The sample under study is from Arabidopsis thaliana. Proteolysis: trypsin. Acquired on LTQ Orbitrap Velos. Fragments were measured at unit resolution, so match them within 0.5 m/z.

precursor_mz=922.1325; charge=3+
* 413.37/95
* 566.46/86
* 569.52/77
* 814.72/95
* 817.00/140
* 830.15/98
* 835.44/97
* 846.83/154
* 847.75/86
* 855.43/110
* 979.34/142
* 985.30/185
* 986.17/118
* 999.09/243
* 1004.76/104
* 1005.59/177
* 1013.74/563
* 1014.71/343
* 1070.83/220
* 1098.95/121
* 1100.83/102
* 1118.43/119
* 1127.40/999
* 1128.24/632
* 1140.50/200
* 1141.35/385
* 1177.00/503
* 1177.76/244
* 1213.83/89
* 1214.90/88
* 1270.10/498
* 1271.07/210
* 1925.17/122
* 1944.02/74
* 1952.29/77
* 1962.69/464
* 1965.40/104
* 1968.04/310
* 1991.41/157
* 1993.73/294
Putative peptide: [+26.0157]-SLWVGGIGPNVSKDDLEEEFSKFGK (less likely)
Precursor neutral mass: 2763.376 Da
Explained peaks:
566.46,y5
1213.83,y10
830.15,y14++
985.30,y17++
1013.74,y18++
1098.95,y20++
1127.40,y21++
1177.00,y22++
1270.10,y23++
846.83,y23+++
413.37,b3
569.52,b5
1004.76,y18-H2O++
1118.43,y21-H2O++ or y21-NH3++